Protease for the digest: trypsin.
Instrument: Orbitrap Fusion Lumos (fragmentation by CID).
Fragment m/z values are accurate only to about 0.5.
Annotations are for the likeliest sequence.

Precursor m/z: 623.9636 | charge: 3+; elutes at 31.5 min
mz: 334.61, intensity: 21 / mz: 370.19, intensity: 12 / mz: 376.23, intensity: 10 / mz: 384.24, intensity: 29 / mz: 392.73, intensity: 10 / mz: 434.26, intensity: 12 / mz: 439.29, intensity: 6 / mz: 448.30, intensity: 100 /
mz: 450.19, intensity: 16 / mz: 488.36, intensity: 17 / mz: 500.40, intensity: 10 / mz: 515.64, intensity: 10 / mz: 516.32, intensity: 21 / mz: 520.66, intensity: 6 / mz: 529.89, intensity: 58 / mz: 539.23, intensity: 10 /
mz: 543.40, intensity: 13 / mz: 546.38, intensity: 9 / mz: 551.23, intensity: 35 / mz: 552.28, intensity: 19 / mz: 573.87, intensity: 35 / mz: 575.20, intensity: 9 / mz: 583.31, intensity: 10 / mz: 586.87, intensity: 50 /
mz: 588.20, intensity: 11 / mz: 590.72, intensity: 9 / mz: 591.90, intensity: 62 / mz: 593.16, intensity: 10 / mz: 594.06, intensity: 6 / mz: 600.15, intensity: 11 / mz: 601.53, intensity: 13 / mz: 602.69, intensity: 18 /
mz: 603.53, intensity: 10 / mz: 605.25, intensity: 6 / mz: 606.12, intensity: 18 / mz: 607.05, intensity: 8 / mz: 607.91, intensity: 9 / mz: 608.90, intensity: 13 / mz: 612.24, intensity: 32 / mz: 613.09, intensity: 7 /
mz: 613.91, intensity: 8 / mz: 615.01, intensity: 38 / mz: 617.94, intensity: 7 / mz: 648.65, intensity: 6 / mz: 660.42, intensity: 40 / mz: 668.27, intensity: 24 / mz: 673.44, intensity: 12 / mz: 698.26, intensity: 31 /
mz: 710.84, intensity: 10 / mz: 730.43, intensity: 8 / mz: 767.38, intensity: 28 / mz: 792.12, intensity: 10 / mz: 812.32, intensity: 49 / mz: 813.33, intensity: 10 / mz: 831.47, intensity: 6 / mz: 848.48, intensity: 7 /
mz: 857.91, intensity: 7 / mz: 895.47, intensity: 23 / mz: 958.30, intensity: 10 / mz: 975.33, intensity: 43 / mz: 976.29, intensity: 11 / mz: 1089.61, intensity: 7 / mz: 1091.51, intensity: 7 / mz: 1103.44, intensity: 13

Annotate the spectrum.
b4²⁺ (334.61), b5²⁺ (384.24), b6-H2O²⁺ (439.29), b6²⁺ (448.30), y3 (450.19), y7²⁺ (488.36), b7-H2O²⁺ (520.66), b7²⁺ (529.89), b3 (539.23), y8-H2O²⁺ (543.40), y4 (551.23), b8²⁺ (586.87), precursor-H2O³⁺ (617.94), b9²⁺ (660.42), b4 (668.27), y5 (698.26), b10²⁺ (710.84), b5 (767.38), y6 (812.32), y6 13C (813.33), b12²⁺ (848.48), b6 (895.47), y7 (975.33), y7 13C (976.29), y8 (1103.44)

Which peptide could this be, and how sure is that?
[TMT6plex]-HTAEVQYNFTC[Carbamidomethyl]DR, 0.99

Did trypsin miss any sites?
No site was missed.

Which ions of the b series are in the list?
b3, b4, b5, b6, b7, b8, b9, b10 and b12.

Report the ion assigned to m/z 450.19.
m/z 450.19 represents y3, namely the last 3 residues (CDR), charge 1+.